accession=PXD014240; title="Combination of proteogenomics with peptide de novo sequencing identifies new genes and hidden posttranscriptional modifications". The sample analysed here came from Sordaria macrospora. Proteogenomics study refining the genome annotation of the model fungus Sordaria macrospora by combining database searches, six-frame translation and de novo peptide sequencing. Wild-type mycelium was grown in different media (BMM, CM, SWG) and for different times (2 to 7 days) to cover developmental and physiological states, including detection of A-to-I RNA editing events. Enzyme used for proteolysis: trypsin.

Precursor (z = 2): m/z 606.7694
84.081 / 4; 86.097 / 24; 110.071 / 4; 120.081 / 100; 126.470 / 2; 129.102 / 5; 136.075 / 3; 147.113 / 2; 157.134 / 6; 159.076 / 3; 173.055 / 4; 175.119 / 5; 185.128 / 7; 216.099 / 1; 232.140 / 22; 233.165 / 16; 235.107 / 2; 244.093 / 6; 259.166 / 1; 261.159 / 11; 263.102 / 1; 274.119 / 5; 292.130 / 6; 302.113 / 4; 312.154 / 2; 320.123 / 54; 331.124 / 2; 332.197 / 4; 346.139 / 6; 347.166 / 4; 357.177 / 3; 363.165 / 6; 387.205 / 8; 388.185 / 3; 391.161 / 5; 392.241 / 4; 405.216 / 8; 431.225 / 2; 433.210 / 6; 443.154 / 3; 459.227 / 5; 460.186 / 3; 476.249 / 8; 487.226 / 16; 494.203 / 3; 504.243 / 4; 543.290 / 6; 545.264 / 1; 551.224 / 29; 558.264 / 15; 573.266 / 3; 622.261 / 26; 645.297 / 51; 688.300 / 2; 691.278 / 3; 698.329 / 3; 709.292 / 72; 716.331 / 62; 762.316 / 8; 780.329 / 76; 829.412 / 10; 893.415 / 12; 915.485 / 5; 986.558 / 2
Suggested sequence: GDFLASAGM(ox)DGR (almost certain, 99%)
Mods: oxidation on M9
Monoisotopic mass: 1211.5241 Da
Precursor error: +0.1 ppm
Intensity explained: 87%
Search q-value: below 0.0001
Source protein: WD40 repeat-like protein (SMACR_05993, A0A8S8ZQU4)
Position in protein: 266-277
Organism: Sordaria macrospora
Neutral mass: 1211.524 Da
Ions assigned:
- y1, 175.119
- y2, 232.140
- y3, 347.166
- y4, 494.203
- y5, 551.224
- y6, 622.261
- y7, 709.292
- y8, 780.329
- y9, 893.415
- b2, 173.055
- b3, 320.123
- b4, 433.210
- b5, 504.243
- y5-CH4SO, 487.226
- y6-CH4SO, 558.264
- y7-CH4SO, 645.297
- y7-H2O, 691.278
- y8-CH4SO, 716.331
- y8-H2O, 762.316
- y9-CH4SO, 829.412
- b3-H2O, 302.113
- b6-H2O, 573.266
- a3, 292.130
- a4, 405.216
- a5, 476.249
- internal LA-CO, 157.134
- internal AS, 159.076
- internal LA, 185.128
- internal SAG, 216.099
- internal FL-CO, 233.165
- internal DF-CO, 235.107
- internal FL, 261.159
- internal DF, 263.102
- internal FLA, 332.197
- immonium L/I, 86.097
- immonium F, 120.081